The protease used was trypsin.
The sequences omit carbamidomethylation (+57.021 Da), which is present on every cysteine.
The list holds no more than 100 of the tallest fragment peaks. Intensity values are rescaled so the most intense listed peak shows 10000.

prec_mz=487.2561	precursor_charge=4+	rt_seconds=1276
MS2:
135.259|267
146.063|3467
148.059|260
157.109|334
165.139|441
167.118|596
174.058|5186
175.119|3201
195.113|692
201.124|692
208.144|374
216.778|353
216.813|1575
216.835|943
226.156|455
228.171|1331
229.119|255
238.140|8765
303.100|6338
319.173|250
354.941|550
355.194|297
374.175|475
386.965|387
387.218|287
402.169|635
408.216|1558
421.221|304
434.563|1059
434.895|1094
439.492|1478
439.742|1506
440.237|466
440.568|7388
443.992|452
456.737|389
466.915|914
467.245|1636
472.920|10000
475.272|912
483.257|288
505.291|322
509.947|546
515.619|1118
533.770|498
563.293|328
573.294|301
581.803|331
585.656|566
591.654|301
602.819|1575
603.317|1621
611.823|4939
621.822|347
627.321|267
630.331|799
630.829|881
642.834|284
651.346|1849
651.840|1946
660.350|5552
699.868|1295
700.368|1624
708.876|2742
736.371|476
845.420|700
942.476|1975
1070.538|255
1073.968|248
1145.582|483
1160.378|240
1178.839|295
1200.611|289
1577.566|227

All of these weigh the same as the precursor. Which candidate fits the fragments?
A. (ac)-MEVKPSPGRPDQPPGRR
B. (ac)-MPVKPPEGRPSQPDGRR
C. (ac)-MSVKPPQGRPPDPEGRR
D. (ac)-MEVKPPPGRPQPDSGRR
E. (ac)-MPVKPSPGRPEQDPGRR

Candidate D. Matched b and y ions by option: 11 for A, 6 for B, 3 for C, 18 for D and 3 for E.

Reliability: confident, 99%
Annotated peaks:
y(13)^3+: 472.920
y(4)^2+: 238.140
y(12)^3+: 440.568
b(2): 303.100
y(12)^2+: 660.350
b(1): 174.058
y(11)^2+: 611.823
a(1): 146.063
y(1): 175.119
y(13)^2+: 708.876
y(12)-NH3^2+: 651.840
y(12)-H2O^2+: 651.346
y(13)-NH3^2+: 700.368
y(11)-H2O^2+ isotope: 603.317
y(11)-H2O^2+: 602.819
internal VK: 228.171
y(13)-H2O^2+: 699.868
y(14)^3+: 515.619
y(4): 475.272
b(11)^2+ isotope: 630.829
b(11)^2+: 630.331
internal PP: 195.113
internal EV-CO: 201.124
b(3): 402.169
internal PP-CO: 167.118
b(13)^2+: 736.371
a(3): 374.175
internal KP: 226.156
y(16)^4+: 443.992
y(8)^2+: 456.737
y(14)^4+: 386.965
b(11)-NH3^2+: 621.822
y(1)-H2O: 157.109
y(10)^2+: 563.293
internal PPPGR: 505.291
y(16)^3+: 591.654
y(14)^4+ isotope: 387.218
b(5): 627.321
internal EV: 229.119